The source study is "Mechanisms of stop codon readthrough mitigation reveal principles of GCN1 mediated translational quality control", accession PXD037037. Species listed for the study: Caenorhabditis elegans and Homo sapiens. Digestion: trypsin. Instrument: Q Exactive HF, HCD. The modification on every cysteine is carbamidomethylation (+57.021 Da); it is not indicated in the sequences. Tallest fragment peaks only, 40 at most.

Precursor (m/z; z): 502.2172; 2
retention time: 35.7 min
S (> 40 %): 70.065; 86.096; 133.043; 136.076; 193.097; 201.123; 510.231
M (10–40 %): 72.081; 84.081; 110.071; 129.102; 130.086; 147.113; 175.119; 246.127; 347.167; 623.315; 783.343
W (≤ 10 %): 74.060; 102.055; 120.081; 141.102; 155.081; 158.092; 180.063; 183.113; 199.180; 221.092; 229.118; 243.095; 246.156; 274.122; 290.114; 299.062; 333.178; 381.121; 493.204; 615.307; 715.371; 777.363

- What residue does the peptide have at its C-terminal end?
  R = arginine.

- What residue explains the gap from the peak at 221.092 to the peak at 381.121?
  Here the gap is 160.029, a match for cysteine (C) with carbamidomethylation with its residue mass of 160.031.

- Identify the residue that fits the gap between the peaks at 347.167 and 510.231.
  The spacing of 163.064 matches tyrosine (Y), whose residue mass is 163.063.

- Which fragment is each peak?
  immonium L/I: 86.096
immonium C(cam): 133.043
immonium Y: 136.076
y1-17: 158.092
y1: 175.119
a2: 193.097
b2: 221.092
internal CI-28: 246.127
internal CI: 274.122
y3: 347.167
b3: 381.121
y4: 510.231
y5: 623.315
y6: 783.343

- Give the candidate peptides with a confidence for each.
  1. GYCIYGDR (secure, 99%)

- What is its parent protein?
  E3 ubiquitin-protein ligase makorin-1 (MKRN1, Q9UHC7, Homo sapiens), residues 96 to 103.

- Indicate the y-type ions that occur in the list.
  y1, y3, y4, y5 and y6.